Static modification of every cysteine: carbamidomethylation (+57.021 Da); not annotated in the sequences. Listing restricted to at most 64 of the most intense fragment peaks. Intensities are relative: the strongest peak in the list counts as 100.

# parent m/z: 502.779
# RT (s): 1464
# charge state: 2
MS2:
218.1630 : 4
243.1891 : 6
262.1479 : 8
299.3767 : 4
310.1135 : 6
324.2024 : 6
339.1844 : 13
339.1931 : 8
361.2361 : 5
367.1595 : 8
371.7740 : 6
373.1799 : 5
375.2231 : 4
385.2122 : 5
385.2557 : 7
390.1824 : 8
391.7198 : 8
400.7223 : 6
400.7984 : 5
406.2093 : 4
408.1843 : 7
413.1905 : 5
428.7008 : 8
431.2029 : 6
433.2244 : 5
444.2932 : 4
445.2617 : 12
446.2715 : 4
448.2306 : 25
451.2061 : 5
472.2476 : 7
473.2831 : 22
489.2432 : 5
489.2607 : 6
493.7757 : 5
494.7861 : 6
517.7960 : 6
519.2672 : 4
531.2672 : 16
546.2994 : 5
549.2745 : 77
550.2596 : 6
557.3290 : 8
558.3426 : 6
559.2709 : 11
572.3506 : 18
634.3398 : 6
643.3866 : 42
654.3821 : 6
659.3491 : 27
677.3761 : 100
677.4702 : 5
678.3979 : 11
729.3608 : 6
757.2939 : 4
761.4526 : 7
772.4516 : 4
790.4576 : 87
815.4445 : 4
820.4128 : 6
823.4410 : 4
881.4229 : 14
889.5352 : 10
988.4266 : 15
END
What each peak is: 262.1479 [y2 +SR], 448.2306 [y3 +W], 549.2745 [y4 +T], 677.3761 [y5 +K], 339.1931 [y5^2], 790.4576 [y6 +I], 889.5352 [y7 +V], 445.2617 [y7^2], 557.3290 [b5], 431.2029 [y3-NH3], 531.2672 [y4-H2O], 772.4516 [y6-H2O], 493.7757 [prec-H2O^2]
Ranking:
1. DVIKTWSR - 99%
Modified residues: none
Calculated monoisotopic mass: 1003.5451 Da
Share of listed intensity explained: 47%
Bonds covered: 6 of 7
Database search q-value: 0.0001
Protein match: Small ribosomal subunit protein uS19 (rpsS, B8H4D8)
Neutral mass: 1003.543 Da
Stretches of unproven order: S7-R8

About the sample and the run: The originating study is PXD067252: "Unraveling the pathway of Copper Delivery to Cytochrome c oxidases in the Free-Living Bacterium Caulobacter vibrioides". The sample is from Caulobacter vibrioides NA1000. Sample conditions: strain: NA1000; material: whole cells. Proteins were subjected to digestion with trypsin. Instrument | timsTOF Pro.